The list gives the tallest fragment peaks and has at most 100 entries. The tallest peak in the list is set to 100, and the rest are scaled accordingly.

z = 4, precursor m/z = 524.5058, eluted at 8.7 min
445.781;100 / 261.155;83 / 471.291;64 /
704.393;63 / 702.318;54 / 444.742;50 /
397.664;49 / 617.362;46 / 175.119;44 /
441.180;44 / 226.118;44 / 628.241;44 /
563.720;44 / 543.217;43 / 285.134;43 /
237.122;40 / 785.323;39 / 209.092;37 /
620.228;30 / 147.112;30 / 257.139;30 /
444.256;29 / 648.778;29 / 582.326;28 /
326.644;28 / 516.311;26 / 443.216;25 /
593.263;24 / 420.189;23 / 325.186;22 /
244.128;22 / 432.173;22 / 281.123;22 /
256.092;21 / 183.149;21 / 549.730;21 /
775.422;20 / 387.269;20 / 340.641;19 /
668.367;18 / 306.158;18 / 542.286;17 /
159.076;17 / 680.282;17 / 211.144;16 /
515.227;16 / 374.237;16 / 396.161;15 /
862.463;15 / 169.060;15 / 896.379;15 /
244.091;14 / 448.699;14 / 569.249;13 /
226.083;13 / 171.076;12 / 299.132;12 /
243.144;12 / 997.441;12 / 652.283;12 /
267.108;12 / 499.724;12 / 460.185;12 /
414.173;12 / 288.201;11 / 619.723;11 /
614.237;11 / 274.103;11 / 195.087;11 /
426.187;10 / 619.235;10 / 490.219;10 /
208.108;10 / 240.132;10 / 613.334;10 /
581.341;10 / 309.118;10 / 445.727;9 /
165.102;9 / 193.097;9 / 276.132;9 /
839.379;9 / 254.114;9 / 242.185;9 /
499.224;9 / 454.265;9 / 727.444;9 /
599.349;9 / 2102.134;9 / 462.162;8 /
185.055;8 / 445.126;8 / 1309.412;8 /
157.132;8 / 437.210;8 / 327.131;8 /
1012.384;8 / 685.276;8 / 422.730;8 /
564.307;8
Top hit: HFEEHNSMNELKQPINK
Posterior probability: 99%
Modified residues: none
Molecular formula: C90H139N27O29S
Calculated mass: 2093.9953 Da
Error: -0.6 ppm
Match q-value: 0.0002
Identified fragments: y1 at 147.112 | y2-H2O at 243.144 | y2-NH3 at 244.128 | a2 at 257.139 | y2 at 261.155 | b2 at 285.134 | internal PIN at 325.186 | b5++ at 340.641 | y3 at 374.237 | b3-H2O at 396.161 | b6++ at 397.664 | b3 at 414.173 | b7-H2O++ at 432.173 | b7++ at 441.180 | y4-NH3 at 454.265 | internal SMNE at 462.162 | y4 at 471.291 | a4 at 515.227 | b4 at 543.217 | b9++ at 563.720 | y5-NH3 at 582.326 | y5 at 599.349 | b10-H2O++ at 619.235 | b10-NH3++ at 619.723 | b10++ at 628.241 | a5 at 652.283 | b5 at 680.282 | y6 at 727.444 | b8 at 1012.384
Probably mixed in: YGDGGSTFQSTTGHC[Carbamidomethyl]VHMR, charge 4, m/z 525.23; its peaks: y1 at 175.119 | y2 at 306.158 | y3 at 443.216 | y4 at 542.286 | y5 at 702.318 | y6 at 839.379 | y8 at 997.441

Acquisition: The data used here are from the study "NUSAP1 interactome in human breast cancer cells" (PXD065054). This one is from Homo sapiens. The sample: strain: MDA-MB-231; material: cell lysate; genotype: stable Flag-NUSAP1 expression; health: triple-negative breast cancer; treatment: MG132; dose: 10 µM; time: 6 h; extract: anti-Flag immunoprecipitation. Cleaved with trypsin. Spectra were acquired by HCD fragmentation; the instrument was Q Exactive HF.